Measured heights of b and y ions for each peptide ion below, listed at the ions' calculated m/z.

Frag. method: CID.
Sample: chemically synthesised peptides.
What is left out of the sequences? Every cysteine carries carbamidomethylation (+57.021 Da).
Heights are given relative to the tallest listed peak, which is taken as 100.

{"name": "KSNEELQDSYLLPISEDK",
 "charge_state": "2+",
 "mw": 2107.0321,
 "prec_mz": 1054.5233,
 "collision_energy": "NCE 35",
 "x": [688.3512, 1420.6954, 1164.6146, 944.4319, 801.4352, 1307.6113, 478.2144, 1279.6416, 914.5193, 1407.7002, 1194.5273, 1630.8323, 1520.7843, 1077.5826, 701.3464, 829.4050, 1031.4640, 1649.8269, 588.2624, 591.2985, 1961.9338, 1846.9069, 1717.8643, 1979.9445, 1517.7482, 459.2198, 391.1823, 1778.8695, 1892.9124, 815.9198, 654.3093, 859.4358, 759.3777, 825.4171, 710.8514, 330.1772, 582.8110, 539.2950, 923.9571, 704.3538, 640.3245, 889.9384],
 "height": [100.0, 80.0, 28.9, 27.1, 24.2, 19.3, 14.0, 12.8, 10.1, 7.8, 7.5, 7.2, 6.8, 6.3, 6.2, 6.0, 4.5, 4.0, 2.3, 2.2, 1.9, 1.6, 1.5, 1.2, 1.1, 1.1, 1.0, 0.8, 0.7, 0.7, 0.3, 0.3, 0.3, 0.3, 0.3, 0.3, 0.3, 0.2, 0.2, 0.2, 0.1, 0.1],
 "ann": ["y6+", "b12+", "y10+", "b8+", "y7+", "b11+", "y4+", "y11+", "y8+", "y12+", "b10+", "b14+", "y13+", "y9+", "b6+", "b7+", "b9+", "y14+", "b5+", "y5+", "b17+", "b16+", "b15+", "y17+", "b13+", "b4+", "y3+", "y15+", "y16+", "b14++", "b11++", "b15++", "b13++", "y14++", "b12++", "b3+", "y10++", "y9++", "b16++", "y12++", "y11++", "y15++"]}

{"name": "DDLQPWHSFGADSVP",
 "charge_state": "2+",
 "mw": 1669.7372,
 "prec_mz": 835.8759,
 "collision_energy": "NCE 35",
 "x": [778.3442, 778.3624, 755.3359, 685.2940, 728.8101, 664.3069, 1555.6812, 1555.7175, 1199.5480, 627.7805, 916.4159, 600.2776, 1327.6066, 692.3250, 1456.6128, 551.7513, 1254.5538, 592.2620, 472.2038, 1126.4952, 344.1452, 563.7513, 569.2566, 1183.5167, 979.4268, 545.2566, 892.3948, 488.2351, 490.2170, 1369.5808, 302.1711, 417.1980],
 "height": [100.0, 100.0, 8.5, 4.5, 4.4, 3.5, 3.5, 3.5, 2.4, 2.1, 1.9, 1.8, 1.6, 1.6, 1.4, 1.3, 1.3, 1.3, 1.2, 1.0, 0.7, 0.7, 0.6, 0.6, 0.6, 0.6, 0.4, 0.4, 0.4, 0.4, 0.4, 0.2],
 "ann": ["b14++", "y14++", "b6+", "b12++", "b13++", "y12++", "b14+", "y14+", "y11+", "b11++", "y9+", "y11++", "y12+", "y7+", "b13+", "y10++", "b11+", "b10++", "b4+", "b9+", "b3+", "b9++", "b5+", "b10+", "b8+", "y6+", "b7+", "y5+", "b8++", "b12+", "y3+", "y4+"]}

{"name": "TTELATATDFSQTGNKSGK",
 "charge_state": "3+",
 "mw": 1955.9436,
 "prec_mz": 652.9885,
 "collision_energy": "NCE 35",
 "x": [877.9314, 756.8681, 813.4101, 721.3495, 635.3071, 670.8257, 445.2293, 516.2664, 203.1026, 332.1452, 928.4553, 617.3141, 590.3256, 527.2698, 906.4639, 584.7833, 410.2196, 819.4319, 691.3734, 688.3512, 204.1343, 789.3989, 533.3042, 904.4258, 291.1663, 1051.4943, 1053.5323, 267.1557, 210.1343, 419.2613, 1266.5848, 1138.5262, 1168.5593],
 "height": [100.0, 42.0, 33.2, 31.4, 20.7, 8.3, 4.5, 4.1, 3.6, 3.5, 3.3, 2.0, 1.8, 1.7, 1.3, 1.0, 1.0, 0.5, 0.5, 0.4, 0.3, 0.3, 0.3, 0.2, 0.1, 0.1, 0.1, 0.1, 0.1, 0.1, 0.1, 0.1, 0.1],
 "ann": ["y17++", "y15++", "y16++", "y14++", "y12++", "y13++", "b4+", "b5+", "b2+", "b3+", "y18++", "b6+", "y6+", "y10++", "y9+", "y11++", "y8++", "y8+", "y7+", "b7+", "y2+", "b8+", "y5+", "b9+", "y3+", "b10+", "y10+", "y5++", "y4++", "y4+", "b12+", "b11+", "y11+"]}

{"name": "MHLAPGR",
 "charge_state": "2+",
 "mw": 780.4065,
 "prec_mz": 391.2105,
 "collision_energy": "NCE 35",
 "x": [513.3143, 269.1067, 382.1907, 325.6903, 400.2303, 329.1932, 453.2278, 650.3733, 175.1190, 607.3021, 232.1404, 304.1547, 550.2806, 227.1176, 257.1608],
 "height": [100.0, 70.7, 39.3, 38.3, 35.8, 11.7, 6.4, 5.5, 0.9, 0.4, 0.3, 0.2, 0.1, 0.1, 0.1],
 "ann": ["y5+", "b2+", "b3+", "y6++", "y4+", "y3+", "b4+", "y6+", "y1+", "b6+", "y2+", "b6++", "b5+", "b4++", "y5++"]}

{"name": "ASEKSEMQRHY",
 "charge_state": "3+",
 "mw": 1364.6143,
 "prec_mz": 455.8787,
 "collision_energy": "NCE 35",
 "x": [432.1951, 647.7959, 592.7775, 604.2798, 367.6738, 539.7585, 475.2412, 475.7111, 603.2997, 182.0812, 632.2886, 159.0764, 524.2480, 446.1975, 319.1401, 734.3403, 950.4149, 302.1535, 416.2140, 763.3291, 382.1682, 503.2460, 863.3829, 288.1190, 1047.4888, 252.1266, 238.1242, 316.6479, 160.0737, 891.3876],
 "height": [100.0, 87.5, 81.7, 77.8, 46.2, 41.9, 31.8, 31.8, 22.2, 20.2, 15.6, 7.8, 7.3, 6.7, 5.6, 4.3, 4.0, 3.3, 2.7, 1.8, 1.5, 1.4, 1.1, 1.0, 1.0, 0.7, 0.6, 0.5, 0.4, 0.3],
 "ann": ["y6++", "y10++", "b10++", "y9++", "y5++", "y8++", "y3+", "y7++", "y4+", "y1+", "b6+", "b2+", "b9++", "b8++", "y2+", "y5+", "y7+", "y4++", "b4+", "b7+", "b7++", "b5+", "y6+", "b3+", "b9+", "b5++", "y3++", "b6++", "y2++", "b8+"]}

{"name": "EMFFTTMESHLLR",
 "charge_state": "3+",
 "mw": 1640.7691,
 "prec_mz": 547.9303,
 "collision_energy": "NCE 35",
 "x": [493.7580, 691.3503, 617.8161, 443.2342, 538.3460, 885.4611, 754.4206, 625.3780, 377.7140, 261.0904, 401.2871, 288.2030, 313.1927, 175.1190, 621.2519, 269.6766, 408.1588, 756.8705, 757.3225, 986.5088, 734.3360, 201.1472, 656.2748, 888.3630, 555.2272, 1087.5564, 1017.4056, 1104.4376],
 "height": [100.0, 74.3, 72.9, 57.8, 17.2, 16.0, 12.6, 10.8, 10.1, 5.2, 5.1, 4.6, 3.9, 3.5, 3.2, 1.7, 1.5, 1.3, 0.7, 0.4, 0.4, 0.2, 0.2, 0.2, 0.2, 0.2, 0.1, 0.1],
 "ann": ["y8++", "y11++", "y10++", "y7++", "y4+", "y7+", "y6+", "y5+", "y6++", "b2+", "y3+", "y2+", "y5++", "y1+", "b10++", "y4++", "b3+", "y12++", "b6+", "y8+", "b12++", "y3++", "b5+", "b7+", "b4+", "y9+", "b8+", "b9+"]}

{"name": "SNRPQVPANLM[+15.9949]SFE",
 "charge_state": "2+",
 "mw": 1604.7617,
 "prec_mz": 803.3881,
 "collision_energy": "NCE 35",
 "x": [682.3631, 924.4131, 583.2947, 729.8616, 656.3273, 1077.5800, 1224.6154, 1248.5929, 850.4530, 779.4158, 612.8113, 358.1833, 529.1963, 964.4959, 756.3232, 1023.4816, 642.2803, 1311.6473, 702.8506, 382.1609, 539.2936, 827.3604, 295.1288, 1151.5402, 455.2361, 482.7516],
 "height": [100.0, 97.6, 65.6, 51.7, 15.4, 14.1, 13.1, 11.5, 10.7, 9.3, 7.5, 6.8, 6.6, 6.4, 6.2, 5.6, 4.1, 3.9, 3.6, 2.4, 1.4, 1.2, 0.9, 0.4, 0.3, 0.2],
 "ann": ["b6+", "y8+", "b5+", "b13++", "b12++", "b10+", "b11+", "y11+", "b8+", "b7+", "b11++", "b3+", "y4+", "b9+", "y6+", "y9+", "y5+", "b12+", "y12++", "y3+", "b10++", "y7+", "y2+", "y10+", "b4+", "b9++"]}

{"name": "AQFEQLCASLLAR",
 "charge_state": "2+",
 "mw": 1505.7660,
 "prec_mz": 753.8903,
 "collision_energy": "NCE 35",
 "x": [790.4240, 654.3425, 903.5081, 1307.6776, 1031.5667, 559.3562, 630.3933, 717.3566, 1160.6093, 472.3242, 359.2401, 948.4244, 1261.6245, 877.3873, 718.3718, 1035.4564, 1148.5405, 246.1561, 604.2725, 1332.6616, 476.2140, 347.1714, 516.2869, 580.8082, 452.2577, 395.7156, 1435.7362],
 "height": [100.0, 57.7, 55.7, 44.8, 43.7, 43.0, 38.7, 37.2, 31.9, 26.6, 24.2, 22.0, 19.3, 14.7, 14.4, 14.0, 12.6, 12.4, 12.3, 11.9, 10.6, 8.9, 5.6, 0.8, 0.2, 0.1, 0.1],
 "ann": ["y7+", "y11++", "y8+", "y11+", "y9+", "y5+", "y6+", "b6+", "y10+", "y4+", "y3+", "b8+", "b11+", "b7+", "y12++", "b9+", "b10+", "y2+", "b5+", "b12+", "b4+", "b3+", "y9++", "y10++", "y8++", "y7++", "y12+"]}

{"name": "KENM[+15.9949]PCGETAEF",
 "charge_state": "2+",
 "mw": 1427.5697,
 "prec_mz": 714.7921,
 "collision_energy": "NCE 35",
 "x": [632.2526, 1134.4554, 910.3611, 519.2231, 962.3706, 567.7313, 1063.4183, 776.3066, 1263.4980, 295.1288, 467.2137, 653.2777, 616.2759, 833.3281, 532.2128, 366.1660, 1057.3965, 596.2562, 1171.4395, 258.1448, 813.3083, 372.1878, 1300.4821, 417.1677, 481.6890],
 "height": [100.0, 23.3, 18.4, 17.6, 14.1, 9.2, 7.2, 6.7, 3.5, 3.5, 3.4, 2.8, 2.5, 2.0, 1.5, 1.5, 1.1, 1.0, 0.9, 0.6, 0.6, 0.5, 0.3, 0.1, 0.1],
 "ann": ["b11++", "b10+", "y8+", "b4+", "b8+", "b10++", "b9+", "b6+", "b11+", "y2+", "y4+", "y6+", "b5+", "b7+", "b9++", "y3+", "y9+", "y5+", "y10+", "b2+", "y7+", "b3+", "y11+", "b7++", "b8++"]}

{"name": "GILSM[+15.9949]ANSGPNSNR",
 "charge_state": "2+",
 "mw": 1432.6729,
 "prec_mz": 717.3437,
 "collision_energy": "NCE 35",
 "x": [644.3110, 632.2910, 731.3431, 916.4232, 845.3860, 587.2896, 575.7489, 1150.4906, 790.3763, 1063.4585, 376.1939, 703.3444, 589.3014, 847.3978, 289.1619, 1058.4935, 518.2643, 490.2368, 1145.5255, 1259.5685, 284.1969, 371.2289, 532.2329, 1263.5746, 688.8330, 944.4506],
 "height": [100.0, 83.5, 74.9, 61.0, 60.6, 59.2, 57.9, 32.4, 25.6, 23.7, 21.5, 20.3, 16.2, 15.2, 13.6, 11.7, 10.6, 9.0, 8.0, 7.6, 6.5, 6.3, 5.2, 2.8, 2.1, 1.0],
 "ann": ["y6+", "y12++", "y7+", "y9+", "y8+", "y5+", "y11++", "y11+", "b8+", "y10+", "y3+", "b7+", "b6+", "b9+", "y2+", "b11+", "b5+", "y4+", "b12+", "b13+", "b3+", "b4+", "y10++", "y12+", "y13++", "b10+"]}

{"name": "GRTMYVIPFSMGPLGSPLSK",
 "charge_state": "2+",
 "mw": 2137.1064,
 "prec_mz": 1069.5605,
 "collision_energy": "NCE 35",
 "x": [821.4338, 1317.6871, 708.3497, 1694.8394, 855.4935, 444.2816, 1283.6276, 1430.7712, 1340.6489, 798.4720, 986.5339, 1550.7858, 588.3351, 1607.8073, 918.4866, 609.2814, 896.4496, 1152.5870, 847.9233, 531.3137, 804.4073, 1529.8396, 962.9992, 1220.6344, 846.9551, 701.4192, 1904.9761, 952.9917, 1692.9030, 765.4235, 446.2180, 347.2289, 659.3472, 912.4753, 1073.5659, 1437.7018, 1924.9911, 537.2866, 642.3174, 1823.9435, 1992.0082, 576.7972, 315.1775, 1791.8921],
 "height": [100.0, 79.4, 20.0, 16.7, 14.6, 13.0, 11.6, 9.4, 7.9, 7.8, 7.1, 6.9, 6.3, 5.7, 5.4, 4.2, 3.7, 3.5, 3.3, 3.2, 3.1, 2.6, 2.4, 2.1, 2.0, 1.7, 1.7, 1.6, 1.4, 1.2, 1.1, 1.0, 1.0, 1.0, 0.9, 0.8, 0.8, 0.7, 0.5, 0.5, 0.5, 0.4, 0.3, 0.1],
 "ann": ["b7+", "y13+", "b6+", "b16+", "y9+", "y4+", "b11+", "y14+", "b12+", "y8+", "y10+", "b14+", "y6+", "b15+", "b8+", "b5+", "b17++", "b10+", "b16++", "y5+", "b15++", "y15+", "y18++", "y12+", "y16++", "y7+", "b18+", "b18++", "y16+", "y15++", "b4+", "y3+", "y13++", "y17++", "y11+", "b13+", "y18+", "y11++", "b11++", "y17+", "b19+", "b10++", "b3+", "b17+"]}

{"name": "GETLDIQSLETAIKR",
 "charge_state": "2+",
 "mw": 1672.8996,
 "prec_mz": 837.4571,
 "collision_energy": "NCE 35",
 "x": [1045.6000, 917.5414, 744.4250, 1158.6841, 717.4254, 588.3828, 1273.7111, 579.8457, 830.5094, 629.3141, 693.9012, 637.3591, 516.2300, 757.3727, 487.3351, 303.2139, 957.4888, 1371.7002, 1086.5314, 1386.7952, 288.1190, 1258.6161, 401.2031, 523.3036, 416.2980, 750.4012, 1487.8428, 1187.5790, 1499.7952, 459.2744],
 "height": [100.0, 75.5, 40.8, 39.0, 38.4, 34.2, 33.6, 22.8, 22.3, 19.7, 18.8, 18.6, 11.8, 10.0, 8.9, 7.1, 7.0, 6.4, 5.5, 4.4, 4.2, 3.7, 3.5, 3.4, 3.3, 3.0, 2.9, 2.6, 2.4, 2.3],
 "ann": ["y9+", "y8+", "y13++", "y10+", "y6+", "y5+", "y11+", "y10++", "y7+", "b6+", "y12++", "y11++", "b5+", "b7+", "y4+", "y2+", "b9+", "b13+", "b10+", "y12+", "b3+", "b12+", "b4+", "y9++", "y3+", "b14++", "y13+", "b11+", "b14+", "y8++"]}

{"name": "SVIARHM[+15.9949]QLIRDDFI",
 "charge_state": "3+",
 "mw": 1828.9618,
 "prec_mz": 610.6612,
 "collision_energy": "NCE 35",
 "x": [822.4379, 849.9409, 765.8959, 527.3300, 776.4067, 583.3292, 583.7974, 730.3774, 778.4094, 664.3889, 526.7871, 665.3253, 510.2797, 470.2451, 1019.5520, 891.4935, 406.2158, 652.3268, 718.8932, 187.1077, 279.1703, 509.2242, 661.3797, 332.6981, 300.1918, 371.2289, 446.2504, 811.4243, 871.9722, 1166.5874, 264.1686, 333.1663, 394.1973, 1052.5670, 1303.6464],
 "height": [100.0, 35.3, 33.2, 16.3, 14.4, 13.5, 12.0, 7.9, 7.7, 5.8, 5.5, 5.1, 5.1, 4.6, 4.3, 3.9, 3.8, 3.8, 2.8, 2.7, 2.5, 2.0, 1.8, 1.4, 1.0, 1.0, 0.7, 0.6, 0.4, 0.3, 0.2, 0.2, 0.2, 0.1, 0.1],
 "ann": ["y13++", "b14++", "y12++", "b5+", "b13++", "b10++", "y9++", "y11++", "y6+", "b6+", "b9++", "y5+", "y8++", "b8++", "y8+", "y7+", "b7++", "y10++", "b12++", "b2+", "y2+", "y4+", "b11++", "b6++", "b3+", "b4+", "y7++", "b7+", "y14++", "y9+", "b5++", "y5++", "y3+", "b9+", "y10+"]}

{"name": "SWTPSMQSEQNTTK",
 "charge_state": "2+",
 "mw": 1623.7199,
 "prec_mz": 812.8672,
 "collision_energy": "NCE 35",
 "x": [625.7877, 1250.5681, 676.3115, 1351.6158, 769.3512, 720.3522, 935.4429, 375.1663, 274.1186, 577.2614, 807.3843, 463.2511, 1162.4834, 690.2916, 468.2251, 1034.4248, 591.3097, 1066.4834, 1276.5262, 349.2082, 559.2511, 905.3822, 248.1605],
 "height": [100.0, 63.6, 61.3, 18.3, 10.2, 9.0, 7.4, 7.1, 6.4, 6.0, 5.4, 4.4, 4.0, 3.9, 3.3, 3.1, 3.1, 2.5, 2.3, 2.0, 1.1, 1.1, 0.7],
 "ann": ["y11++", "y11+", "y12++", "y12+", "y13++", "y6+", "y8+", "b3+", "b2+", "y10++", "y7+", "y4+", "b10+", "b6+", "y8++", "b9+", "y5+", "y9+", "b11+", "y3+", "b5+", "b8+", "y2+"]}